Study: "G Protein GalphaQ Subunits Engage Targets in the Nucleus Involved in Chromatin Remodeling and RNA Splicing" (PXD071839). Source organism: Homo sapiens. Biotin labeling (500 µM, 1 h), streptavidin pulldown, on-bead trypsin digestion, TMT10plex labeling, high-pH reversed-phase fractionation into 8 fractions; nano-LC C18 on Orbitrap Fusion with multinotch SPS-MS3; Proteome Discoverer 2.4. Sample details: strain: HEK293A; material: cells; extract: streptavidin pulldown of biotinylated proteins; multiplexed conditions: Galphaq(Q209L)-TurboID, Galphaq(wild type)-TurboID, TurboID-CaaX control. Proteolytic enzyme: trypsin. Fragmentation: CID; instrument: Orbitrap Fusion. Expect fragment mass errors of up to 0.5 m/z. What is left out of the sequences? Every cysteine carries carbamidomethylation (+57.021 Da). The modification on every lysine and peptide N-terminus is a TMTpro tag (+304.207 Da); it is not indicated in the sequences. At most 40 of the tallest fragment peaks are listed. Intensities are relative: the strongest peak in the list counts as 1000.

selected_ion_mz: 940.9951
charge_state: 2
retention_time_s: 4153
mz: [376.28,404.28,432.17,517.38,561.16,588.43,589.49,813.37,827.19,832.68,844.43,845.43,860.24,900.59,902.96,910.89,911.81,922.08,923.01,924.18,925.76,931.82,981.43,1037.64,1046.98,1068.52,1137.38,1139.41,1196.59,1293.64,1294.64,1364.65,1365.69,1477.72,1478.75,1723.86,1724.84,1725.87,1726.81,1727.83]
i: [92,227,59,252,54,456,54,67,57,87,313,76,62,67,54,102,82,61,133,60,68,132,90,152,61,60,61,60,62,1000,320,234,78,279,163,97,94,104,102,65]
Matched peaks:
m/z 432.17: y4
m/z 844.43: y8
m/z 981.43: y9
m/z 1068.52: y10
m/z 1139.41: y11
m/z 1196.59: y12
m/z 1293.64: y13
m/z 1364.65: y14
m/z 1477.72: y15
m/z 404.28: b1
m/z 517.38: b2
m/z 588.43: b3
m/z 900.59: b7
m/z 1037.64: b8
m/z 376.28: a1
m/z 931.82: p-H2O^2+
m/z 589.49: b3 isotope
m/z 845.43: y8 isotope
m/z 1294.64: y13 isotope
m/z 1365.69: y14 isotope
m/z 1478.75: y15 isotope
Peptide: VLAPGASHPGEEEGAR
Conf.: 99%
Mods: only the fixed ones; Precursor mass error: +2.3 ppm; Intensity explained: 74%; Bonds covered: 9 of 15; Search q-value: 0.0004; Protein match: Rab11 family-interacting protein 5 (RAB11FIP5, Q9BXF6); Position in protein: 412-427; Measured neutral mass: 1879.976 Da; Residues the ladder does not order: P9-E12, E13-R16